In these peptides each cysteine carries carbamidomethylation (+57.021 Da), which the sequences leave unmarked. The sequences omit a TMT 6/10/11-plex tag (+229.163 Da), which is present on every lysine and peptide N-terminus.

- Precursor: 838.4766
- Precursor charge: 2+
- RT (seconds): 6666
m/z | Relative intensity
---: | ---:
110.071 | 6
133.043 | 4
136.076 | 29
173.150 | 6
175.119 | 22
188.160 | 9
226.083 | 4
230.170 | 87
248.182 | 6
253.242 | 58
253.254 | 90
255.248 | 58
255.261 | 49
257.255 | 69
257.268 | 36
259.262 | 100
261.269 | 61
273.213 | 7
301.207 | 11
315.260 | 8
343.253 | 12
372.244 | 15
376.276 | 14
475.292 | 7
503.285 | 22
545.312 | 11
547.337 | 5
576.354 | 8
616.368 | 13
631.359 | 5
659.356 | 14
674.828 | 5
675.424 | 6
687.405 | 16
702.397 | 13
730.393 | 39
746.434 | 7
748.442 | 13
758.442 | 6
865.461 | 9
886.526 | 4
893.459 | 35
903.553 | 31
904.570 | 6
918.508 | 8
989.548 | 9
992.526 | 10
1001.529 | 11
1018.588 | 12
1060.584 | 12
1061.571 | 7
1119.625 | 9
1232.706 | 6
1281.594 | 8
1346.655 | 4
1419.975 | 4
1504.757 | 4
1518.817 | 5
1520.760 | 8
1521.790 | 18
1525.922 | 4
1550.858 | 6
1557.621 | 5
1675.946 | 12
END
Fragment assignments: y1 +K = 376.28 | y3 +AE = 576.35 | y4 +V = 675.42 | y6 +QD = 918.51 | y7 +A = 989.55 | y8 +A = 1060.58 | b1 +A = 301.21 | b2 +A = 372.24 | b3 +M = 503.29 | b4 +L = 616.37 | b5 +A = 687.41 | b6 +A = 758.44 | b8 +QD = 1001.53 | a1 = 273.21 | a3 = 475.29 | p = 1675.95 | cleaved tag = 230.17
Likeliest peptide: AAMLAAQDVAEK (confidence 0.90)
PTMs: only the fixed ones | Formula: C67[13C]8H128N16[15N]2O22S | Precursor mass error: +0.4 ppm | Neutral mass: 1674.939 Da | Residues whose order the peaks leave open: Q7-D8, A10-E11

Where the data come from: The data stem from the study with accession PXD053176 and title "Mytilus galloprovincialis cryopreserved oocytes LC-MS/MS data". The sample was obtained from Mytilus galloprovincialis. Sample details: material: oocytes; multiplexed conditions: seawater control, DMSO 1.5 M, ethylene glycol 1.5 M, each cryoprotectant with flash freezing or monitored slow freezing; fraction: 4. Digest: trypsin. The mass spectrometer used for acquisition was LTQ Orbitrap Elite.